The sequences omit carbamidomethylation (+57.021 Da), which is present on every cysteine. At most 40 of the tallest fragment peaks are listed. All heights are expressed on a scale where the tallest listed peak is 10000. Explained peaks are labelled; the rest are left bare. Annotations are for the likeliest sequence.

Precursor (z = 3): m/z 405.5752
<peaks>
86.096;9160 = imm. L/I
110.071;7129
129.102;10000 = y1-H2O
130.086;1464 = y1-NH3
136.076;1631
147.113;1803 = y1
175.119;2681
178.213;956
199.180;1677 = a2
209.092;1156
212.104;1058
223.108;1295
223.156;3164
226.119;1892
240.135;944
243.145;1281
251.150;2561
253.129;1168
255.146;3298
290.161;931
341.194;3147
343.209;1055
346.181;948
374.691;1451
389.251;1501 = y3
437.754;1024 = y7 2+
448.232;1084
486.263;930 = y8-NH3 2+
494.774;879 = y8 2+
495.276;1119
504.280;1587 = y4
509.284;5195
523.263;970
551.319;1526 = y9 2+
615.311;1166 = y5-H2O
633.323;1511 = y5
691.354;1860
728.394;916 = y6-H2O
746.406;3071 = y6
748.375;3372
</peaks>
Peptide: ILNKIEN(+0.98)NKK
Probability correct: 0.95
Mods: deamidation on N7
Error: +0.6 ppm
Backbone bonds with an ion: 8 of 9
Observed mass: 1213.704 Da

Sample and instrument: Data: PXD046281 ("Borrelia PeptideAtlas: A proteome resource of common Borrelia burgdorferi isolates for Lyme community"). In terms of species, the sample is from Borreliella burgdorferi.